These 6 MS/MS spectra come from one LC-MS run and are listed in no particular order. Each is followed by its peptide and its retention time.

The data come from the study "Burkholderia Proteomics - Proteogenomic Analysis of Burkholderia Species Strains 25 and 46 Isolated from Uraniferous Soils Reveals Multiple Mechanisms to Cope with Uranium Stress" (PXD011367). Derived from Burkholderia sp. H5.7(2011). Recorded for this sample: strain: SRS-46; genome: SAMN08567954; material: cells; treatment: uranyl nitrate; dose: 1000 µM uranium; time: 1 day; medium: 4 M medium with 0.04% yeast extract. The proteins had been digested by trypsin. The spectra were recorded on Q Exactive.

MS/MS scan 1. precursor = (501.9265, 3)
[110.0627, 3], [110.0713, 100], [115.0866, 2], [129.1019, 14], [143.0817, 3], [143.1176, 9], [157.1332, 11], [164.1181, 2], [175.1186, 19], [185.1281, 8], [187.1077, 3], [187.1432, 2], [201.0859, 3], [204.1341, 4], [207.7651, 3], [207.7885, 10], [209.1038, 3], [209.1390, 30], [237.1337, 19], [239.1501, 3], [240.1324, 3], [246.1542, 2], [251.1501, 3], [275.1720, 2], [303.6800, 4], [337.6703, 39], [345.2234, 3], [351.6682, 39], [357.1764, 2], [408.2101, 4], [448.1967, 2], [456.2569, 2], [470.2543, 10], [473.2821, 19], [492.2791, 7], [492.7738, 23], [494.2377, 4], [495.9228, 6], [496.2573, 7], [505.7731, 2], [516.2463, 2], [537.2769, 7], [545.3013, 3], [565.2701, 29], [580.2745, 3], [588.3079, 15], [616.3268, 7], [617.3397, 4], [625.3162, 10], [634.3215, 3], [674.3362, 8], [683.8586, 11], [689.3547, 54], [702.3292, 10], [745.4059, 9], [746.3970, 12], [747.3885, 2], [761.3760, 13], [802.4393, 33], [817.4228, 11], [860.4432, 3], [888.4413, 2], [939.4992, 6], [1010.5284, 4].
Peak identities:
immonium H 110.0713
y1 175.1186
internal AH 209.1038
a2 209.1390
b2 237.1337
y2 246.1542
internal HL 251.1501
y3 345.2234
b6++ 351.6682
internal VEQ 357.1764
b7++ 408.2101
y4-NH3 456.2569
y8++ 470.2543
y4 473.2821
b4 494.2377
precursor-H2O+++ 495.9228
precursor-H2O+++ M+1 496.2573
y9++ 505.7731
b9++ 516.2463
a5 537.2769
b5 565.2701
b10++ 580.2745
y5 588.3079
y11-H2O++ 625.3162
y11++ 634.3215
a6 674.3362
y12++ 683.8586
y6 689.3547
b6 702.3292
y7 802.4393
y8 939.4992
y9 1010.5284
Hits:
#1 HVEQAHLTDQVAR | 0.99
RT (min): 28.0

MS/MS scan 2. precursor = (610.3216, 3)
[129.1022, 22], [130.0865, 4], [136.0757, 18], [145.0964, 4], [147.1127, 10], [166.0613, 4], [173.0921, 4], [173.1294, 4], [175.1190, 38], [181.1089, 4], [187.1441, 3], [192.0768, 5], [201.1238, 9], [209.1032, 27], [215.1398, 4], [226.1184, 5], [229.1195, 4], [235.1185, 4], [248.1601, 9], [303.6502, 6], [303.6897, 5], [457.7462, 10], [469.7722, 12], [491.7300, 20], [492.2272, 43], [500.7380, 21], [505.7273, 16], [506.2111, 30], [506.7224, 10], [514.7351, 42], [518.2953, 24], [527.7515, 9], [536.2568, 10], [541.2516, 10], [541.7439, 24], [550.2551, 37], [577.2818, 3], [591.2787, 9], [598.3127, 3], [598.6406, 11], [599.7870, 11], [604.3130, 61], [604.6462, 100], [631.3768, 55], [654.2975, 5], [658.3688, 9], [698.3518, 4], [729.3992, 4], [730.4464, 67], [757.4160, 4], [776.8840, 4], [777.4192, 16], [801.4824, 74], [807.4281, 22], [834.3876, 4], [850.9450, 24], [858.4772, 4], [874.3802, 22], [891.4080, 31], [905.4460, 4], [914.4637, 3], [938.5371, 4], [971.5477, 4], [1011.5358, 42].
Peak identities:
immonium Y 136.0757
y1 175.1190
internal HA-CO 181.1089
internal IT-CO 187.1441
internal HA 209.1032
internal IT 215.1398
y8++ 469.7722
b10-H2O++ 505.7273
b10++ 514.7351
y4 518.2953
b11-H2O++ 541.2516
b11-NH3++ 541.7439
b11++ 550.2551
b12-NH3++ 591.2787
b12++ 599.7870
precursor-H2O+++ 604.3130
precursor-NH3+++ 604.6462
y5 631.3768
b7-NH3 654.2975
y6 730.4464
y7 801.4824
y15++ 807.4281
b8 834.3876
y16++ 850.9450
b9-NH3 874.3802
b9 891.4080
y8 938.5371
Hits:
#1 QSGGRGQYGHAVITLER | 0.99
RT (min): 31.7

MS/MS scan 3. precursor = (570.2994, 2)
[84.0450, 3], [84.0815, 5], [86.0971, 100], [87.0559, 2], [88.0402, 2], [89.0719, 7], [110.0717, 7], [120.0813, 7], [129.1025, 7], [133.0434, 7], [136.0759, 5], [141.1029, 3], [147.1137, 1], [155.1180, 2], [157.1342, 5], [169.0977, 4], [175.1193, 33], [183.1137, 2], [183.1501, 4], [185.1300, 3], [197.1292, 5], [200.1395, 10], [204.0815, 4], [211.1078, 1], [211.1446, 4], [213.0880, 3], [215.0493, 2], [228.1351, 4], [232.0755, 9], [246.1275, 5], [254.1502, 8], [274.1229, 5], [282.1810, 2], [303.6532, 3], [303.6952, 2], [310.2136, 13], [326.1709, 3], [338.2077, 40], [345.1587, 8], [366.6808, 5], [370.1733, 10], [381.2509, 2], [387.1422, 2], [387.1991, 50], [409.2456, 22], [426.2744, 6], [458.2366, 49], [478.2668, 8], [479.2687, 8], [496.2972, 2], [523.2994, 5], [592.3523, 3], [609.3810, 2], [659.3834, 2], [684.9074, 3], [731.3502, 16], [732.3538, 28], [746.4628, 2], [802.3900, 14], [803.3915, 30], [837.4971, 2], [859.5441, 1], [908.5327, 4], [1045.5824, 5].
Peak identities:
a1 84.0450
immonium L/I 86.0971
immonium D 88.0402
immonium C(cam) 133.0434
internal AP-CO 141.1029
internal IA-CO 157.1342
internal AP 169.0977
y1 175.1193
internal IA 185.1300
a2 197.1292
internal AC(+57.02)-CO 204.0815
internal PD 213.0880
internal AC(+57.02) 232.0755
internal C(+57.02)L-CO 246.1275
internal C(+57.02)L 274.1229
internal LAP 282.1810
a3 310.2136
b3 338.2077
internal IAC(+57.02) 345.1587
y3-NH3 370.1733
a4 381.2509
y3 387.1991
b4 409.2456
y4 458.2366
y6 731.3502
y7 802.3900
Hits:
#1 (-17.03)-QLIAC(+57.02)LAPDR | 0.99
RT (min): 47.2

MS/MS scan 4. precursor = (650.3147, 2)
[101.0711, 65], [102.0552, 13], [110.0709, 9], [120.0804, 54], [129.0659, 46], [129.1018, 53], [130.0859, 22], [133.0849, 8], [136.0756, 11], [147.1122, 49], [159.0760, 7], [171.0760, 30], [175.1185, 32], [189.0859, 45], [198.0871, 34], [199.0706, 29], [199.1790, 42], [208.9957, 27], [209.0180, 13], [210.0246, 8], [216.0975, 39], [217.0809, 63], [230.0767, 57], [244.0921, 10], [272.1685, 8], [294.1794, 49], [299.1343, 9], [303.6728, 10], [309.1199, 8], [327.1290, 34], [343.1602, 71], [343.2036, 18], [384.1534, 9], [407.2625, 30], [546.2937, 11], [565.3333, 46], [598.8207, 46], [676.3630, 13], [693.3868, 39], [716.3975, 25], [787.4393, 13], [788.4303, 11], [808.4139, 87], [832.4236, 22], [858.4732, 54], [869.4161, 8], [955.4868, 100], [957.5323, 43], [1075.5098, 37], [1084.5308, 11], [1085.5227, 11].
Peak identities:
a2 101.0711
immonium E 102.0552
immonium F 120.0804
b2 129.0659
y1-H2O 129.1018
y1-NH3 130.0859
y1 147.1122
internal AS 159.0760
internal SE-CO 189.0859
b3-H2O 198.0871
internal SE-H2O 199.0706
b3 216.0975
internal SE 217.0809
internal DQ 244.0921
y2 294.1794
b4-H2O 327.1290
y3 407.2625
y5 565.3333
y6-NH3 676.3630
y6 693.3868
y7 808.4139
y8 955.4868
y9 1084.5308
Hits:
#1 GASEFDQSALFK | 0.99
Looks chimeric with: NDIVAAAVLSGNR [z=2] - y1 175.1185, b2 230.0767, b3 343.1602, y5 546.2937, y8 787.4393, y9 858.4732
RT (min): 39.6

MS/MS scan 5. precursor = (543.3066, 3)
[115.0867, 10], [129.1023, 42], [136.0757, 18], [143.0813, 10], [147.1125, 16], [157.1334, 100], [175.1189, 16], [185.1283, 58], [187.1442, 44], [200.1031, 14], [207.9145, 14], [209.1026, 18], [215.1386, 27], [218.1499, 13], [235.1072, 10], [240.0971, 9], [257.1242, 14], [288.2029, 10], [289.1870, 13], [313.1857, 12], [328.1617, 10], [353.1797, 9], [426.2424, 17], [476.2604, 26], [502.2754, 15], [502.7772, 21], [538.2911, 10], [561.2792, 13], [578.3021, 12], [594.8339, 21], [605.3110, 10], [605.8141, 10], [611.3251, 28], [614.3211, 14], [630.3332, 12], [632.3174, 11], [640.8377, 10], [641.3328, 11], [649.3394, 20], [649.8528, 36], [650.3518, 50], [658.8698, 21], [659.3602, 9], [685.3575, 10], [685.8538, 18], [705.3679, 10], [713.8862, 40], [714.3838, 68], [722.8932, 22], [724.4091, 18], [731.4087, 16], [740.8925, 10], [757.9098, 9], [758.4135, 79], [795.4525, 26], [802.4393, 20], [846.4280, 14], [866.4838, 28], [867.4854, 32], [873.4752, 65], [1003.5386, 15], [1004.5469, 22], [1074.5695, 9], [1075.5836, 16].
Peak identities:
y1-H2O 129.1023
y1 147.1125
a2 157.1334
b2 185.1283
y2 218.1499
y3 289.1870
b3 313.1857
internal AQQ 328.1617
y4 426.2424
y10++ 502.2754
y6 611.3251
y13-NH3++ 649.8528
y13-NH3++ M+1 650.3518
y14-NH3++ 713.8862
y14-NH3++ M+1 714.3838
y7 724.4091
y15++ 757.9098
y8 795.4525
y9 866.4838
y10 1003.5386
y11 1074.5695
Hits:
#1 LAQQLAHAALGQHAAK | 0.99
RT (min): 30.5

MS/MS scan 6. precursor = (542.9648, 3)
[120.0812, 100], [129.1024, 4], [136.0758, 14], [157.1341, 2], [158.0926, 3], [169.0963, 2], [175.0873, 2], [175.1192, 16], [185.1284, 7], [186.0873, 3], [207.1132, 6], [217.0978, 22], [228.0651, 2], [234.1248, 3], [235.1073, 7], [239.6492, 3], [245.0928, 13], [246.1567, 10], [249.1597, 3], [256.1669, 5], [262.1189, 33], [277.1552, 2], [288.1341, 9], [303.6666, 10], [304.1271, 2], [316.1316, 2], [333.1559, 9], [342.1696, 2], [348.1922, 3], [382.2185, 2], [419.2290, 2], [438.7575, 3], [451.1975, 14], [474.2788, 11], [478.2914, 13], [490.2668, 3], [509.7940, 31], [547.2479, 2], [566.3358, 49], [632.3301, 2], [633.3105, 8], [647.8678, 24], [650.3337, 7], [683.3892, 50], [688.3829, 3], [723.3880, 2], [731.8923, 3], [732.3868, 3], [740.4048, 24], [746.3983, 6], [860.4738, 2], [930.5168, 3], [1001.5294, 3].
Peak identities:
immonium F 120.0812
immonium Y 136.0758
internal AL-CO 157.1341
y1-NH3 158.0926
y1 175.1192
internal AL 185.1284
internal NA 186.0873
internal AY-CO 207.1132
a2 234.1248
internal AY 235.1073
y3++ 239.6492
b2-NH3 245.0928
internal YL-CO 249.1597
b2 262.1189
internal YL 277.1552
b3-NH3 316.1316
b3 333.1559
internal AYL 348.1922
y3 478.2914
y9++ 509.7940
y10++ 566.3358
y11++ 647.8678
y12++ 683.3892
y13-NH3++ 731.8923
y13++ 740.4048
Hits:
#1 FNAYLGALLADFRR | 0.95
RT (min): 53.0